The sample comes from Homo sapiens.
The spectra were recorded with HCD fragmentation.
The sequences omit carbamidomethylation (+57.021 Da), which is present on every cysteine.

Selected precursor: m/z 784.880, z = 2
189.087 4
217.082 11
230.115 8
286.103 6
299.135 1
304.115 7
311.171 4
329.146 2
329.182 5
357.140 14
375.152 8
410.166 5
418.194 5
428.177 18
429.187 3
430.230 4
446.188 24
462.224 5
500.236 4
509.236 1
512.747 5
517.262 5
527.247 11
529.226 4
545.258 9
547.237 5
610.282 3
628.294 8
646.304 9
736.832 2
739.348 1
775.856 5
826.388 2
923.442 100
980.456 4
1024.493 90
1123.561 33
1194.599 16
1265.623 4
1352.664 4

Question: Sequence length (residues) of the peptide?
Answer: 16 residues in total.

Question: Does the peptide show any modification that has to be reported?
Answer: Yes, it carries deamidation on Q2.

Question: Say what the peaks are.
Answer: 739.348 y7 | 826.388 y8 +S | 923.442 y9 +P | 462.224 y9^2 | 1024.493 y10 +T | 512.747 y10^2 | 1123.561 y11 +V | 1194.599 y12 +A | 1265.623 y13 +A | 1352.664 y14 +S | 217.082 b2 +SQ[Deamidated] | 304.115 b3 +S | 375.152 b4 +A | 446.188 b5 +A | 545.258 b6 +V | 646.304 b7 +T | 286.103 b3-18 | 357.140 b4-18 | 428.177 b5-18 | 527.247 b6-18 | 628.294 b7-18 | 189.087 a2 | 418.194 a5 | 517.262 a6 | 775.856 p-18^2 | 230.115 int SAA | 329.182 int SAAV

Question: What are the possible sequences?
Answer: SQ[Deamidated]SAAVTPSSTTSSTR [99%]